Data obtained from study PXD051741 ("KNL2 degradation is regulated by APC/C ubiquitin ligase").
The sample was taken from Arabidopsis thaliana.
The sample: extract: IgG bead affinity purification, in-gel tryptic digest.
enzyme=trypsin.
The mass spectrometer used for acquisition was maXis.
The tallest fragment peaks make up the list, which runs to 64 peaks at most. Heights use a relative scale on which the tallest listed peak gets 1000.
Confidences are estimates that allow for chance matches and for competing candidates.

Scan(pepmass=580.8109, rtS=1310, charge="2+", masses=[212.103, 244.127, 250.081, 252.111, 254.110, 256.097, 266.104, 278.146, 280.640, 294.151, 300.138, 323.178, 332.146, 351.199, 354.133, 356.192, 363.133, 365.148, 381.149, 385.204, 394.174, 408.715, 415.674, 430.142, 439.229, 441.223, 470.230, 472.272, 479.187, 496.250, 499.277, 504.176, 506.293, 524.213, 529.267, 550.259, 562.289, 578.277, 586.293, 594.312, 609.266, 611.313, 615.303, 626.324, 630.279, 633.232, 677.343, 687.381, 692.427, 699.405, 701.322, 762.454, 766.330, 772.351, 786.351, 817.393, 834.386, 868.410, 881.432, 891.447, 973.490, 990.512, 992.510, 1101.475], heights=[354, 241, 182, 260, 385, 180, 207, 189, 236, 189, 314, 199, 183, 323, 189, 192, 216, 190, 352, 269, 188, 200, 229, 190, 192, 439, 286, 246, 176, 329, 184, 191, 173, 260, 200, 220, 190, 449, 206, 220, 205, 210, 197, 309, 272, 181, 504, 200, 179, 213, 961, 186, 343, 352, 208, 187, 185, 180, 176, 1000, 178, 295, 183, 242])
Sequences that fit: {"VAVDVVHEHR": "99%"}
Formula: C50H81N17O15
Calculated mass: 1159.6098 Da
Error: -2.2 ppm
Marked peaks:
891.45	y7
677.34	y5
578.28	y4
441.22	y3
990.51	y8
385.20	b4
973.49	y8-NH3